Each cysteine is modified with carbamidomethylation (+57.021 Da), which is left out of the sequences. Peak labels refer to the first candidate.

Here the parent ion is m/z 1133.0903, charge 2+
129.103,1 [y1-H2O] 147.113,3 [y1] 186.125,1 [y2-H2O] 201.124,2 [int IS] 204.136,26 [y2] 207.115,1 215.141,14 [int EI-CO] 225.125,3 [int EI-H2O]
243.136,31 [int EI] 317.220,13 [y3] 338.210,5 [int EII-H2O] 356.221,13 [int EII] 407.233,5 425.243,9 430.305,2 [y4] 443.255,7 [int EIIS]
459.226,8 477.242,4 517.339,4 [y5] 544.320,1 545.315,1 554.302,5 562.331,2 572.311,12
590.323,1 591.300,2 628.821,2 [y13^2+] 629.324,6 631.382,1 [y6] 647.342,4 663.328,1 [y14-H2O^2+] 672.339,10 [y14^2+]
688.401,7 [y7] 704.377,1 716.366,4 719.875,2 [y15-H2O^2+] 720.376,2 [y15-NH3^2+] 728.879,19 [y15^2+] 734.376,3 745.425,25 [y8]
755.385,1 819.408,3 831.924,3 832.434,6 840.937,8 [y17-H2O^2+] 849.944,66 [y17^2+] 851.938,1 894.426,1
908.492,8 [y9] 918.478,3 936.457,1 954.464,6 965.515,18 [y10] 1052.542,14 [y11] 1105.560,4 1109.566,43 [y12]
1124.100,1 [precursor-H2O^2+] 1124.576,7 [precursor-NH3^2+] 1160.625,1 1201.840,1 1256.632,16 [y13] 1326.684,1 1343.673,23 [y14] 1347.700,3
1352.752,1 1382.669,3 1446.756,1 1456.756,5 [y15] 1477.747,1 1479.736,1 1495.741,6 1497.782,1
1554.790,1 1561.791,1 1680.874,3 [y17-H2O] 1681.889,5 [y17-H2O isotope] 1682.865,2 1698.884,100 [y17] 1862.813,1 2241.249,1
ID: (+42.01)-PDRREIISFGSGYGGNSLLGK (99%)
Molecular formula: C99H157N29O32 | Precursor mass error: +4.9 ppm | Explained intensity: 80% | Backbone bonds with an ion: 16 of 20 | Source protein: Phosphoenolpyruvate carboxykinase, cytosolic [GTP] (PCK1, P35558) | Position in protein: 223-243 | Precursor neutral mass: 2264.166 Da | Order taken from the database: P1-R4, E5-I6

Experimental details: Derived from Homo sapiens. Precursors were fragmented using HCD.